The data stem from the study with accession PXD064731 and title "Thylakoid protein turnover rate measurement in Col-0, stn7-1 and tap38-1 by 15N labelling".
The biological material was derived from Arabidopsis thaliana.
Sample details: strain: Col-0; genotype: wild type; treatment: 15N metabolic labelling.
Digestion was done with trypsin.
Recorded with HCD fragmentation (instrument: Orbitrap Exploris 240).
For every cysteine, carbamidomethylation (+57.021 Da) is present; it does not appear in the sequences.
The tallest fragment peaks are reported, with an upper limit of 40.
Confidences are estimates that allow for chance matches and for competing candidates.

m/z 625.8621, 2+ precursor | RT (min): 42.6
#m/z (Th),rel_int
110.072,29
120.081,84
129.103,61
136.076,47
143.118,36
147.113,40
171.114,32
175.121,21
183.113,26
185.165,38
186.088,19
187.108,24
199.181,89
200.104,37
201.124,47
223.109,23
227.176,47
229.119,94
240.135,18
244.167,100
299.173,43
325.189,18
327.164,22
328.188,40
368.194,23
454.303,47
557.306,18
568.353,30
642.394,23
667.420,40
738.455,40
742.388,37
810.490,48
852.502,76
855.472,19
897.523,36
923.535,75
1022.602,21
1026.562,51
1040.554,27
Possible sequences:
1. LDVANAVNPLPK (confidence 0.99)
Modified residues: none
Chemical formula: C56H95N15O17
Monoisotopic mass: 1249.7030 Da
Mass error: +5.3 ppm
Share of listed intensity explained: 44%
Peak identities: y1-H2O (129.10); y1 (147.11); a2 (201.12); b2 (229.12); y2 (244.17); int NPL (325.19); b3 (328.19); y4 (454.30); y5 (568.35); y6 (667.42); y7 (738.46); y8 (852.50); y9 (923.54); y10 (1022.60)